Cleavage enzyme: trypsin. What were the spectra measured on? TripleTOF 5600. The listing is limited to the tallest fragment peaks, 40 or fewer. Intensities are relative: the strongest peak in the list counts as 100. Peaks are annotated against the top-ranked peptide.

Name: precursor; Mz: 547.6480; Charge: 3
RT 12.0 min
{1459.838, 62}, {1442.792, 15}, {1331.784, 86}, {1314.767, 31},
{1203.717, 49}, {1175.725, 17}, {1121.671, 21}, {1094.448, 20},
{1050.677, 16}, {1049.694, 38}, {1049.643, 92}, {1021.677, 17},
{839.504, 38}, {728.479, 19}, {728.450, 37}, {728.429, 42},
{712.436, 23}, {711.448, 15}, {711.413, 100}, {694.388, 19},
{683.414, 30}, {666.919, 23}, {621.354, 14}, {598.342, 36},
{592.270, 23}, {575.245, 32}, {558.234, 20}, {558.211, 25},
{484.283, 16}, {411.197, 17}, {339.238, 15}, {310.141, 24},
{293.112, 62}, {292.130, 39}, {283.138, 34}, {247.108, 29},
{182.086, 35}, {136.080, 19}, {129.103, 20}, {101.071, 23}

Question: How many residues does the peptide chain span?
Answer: Length: 14 residues.

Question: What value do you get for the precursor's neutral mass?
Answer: Result 1639.922 Da; calc: (m/z − 1.00728) × 3.

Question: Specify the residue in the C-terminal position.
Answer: That is tyrosine (Y).

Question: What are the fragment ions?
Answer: 310.141 y2 +QY, 592.270 y5 +PGQ, 484.283 b4, 598.342 b5 +N, 711.413 b6 +L, 839.504 b7 +K, 1049.643 b9 +PI, 1203.717 b11 +PG, 1331.784 b12 +Q, 1459.838 b13 +Q, 292.130 y2-H2O, 293.112 y2-NH3, 575.245 y5-NH3, 694.388 b6-NH3, 1314.767 b12-NH3, 1442.792 b13-NH3, 683.414 a6, 1175.725 a11, 283.138 PGQ internal, 339.238 LKP internal, 411.197 PGQQ internal, 101.071 imm Q

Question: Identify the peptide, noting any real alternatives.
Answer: RVEVNLKPIPGQQY
Probability correct: 0.99

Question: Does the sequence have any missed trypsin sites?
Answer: The chain stayed uncut after R1, which makes 1.

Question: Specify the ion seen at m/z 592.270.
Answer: m/z 592.270 represents y5, namely the last 5 residues (PGQQY), charge 1+.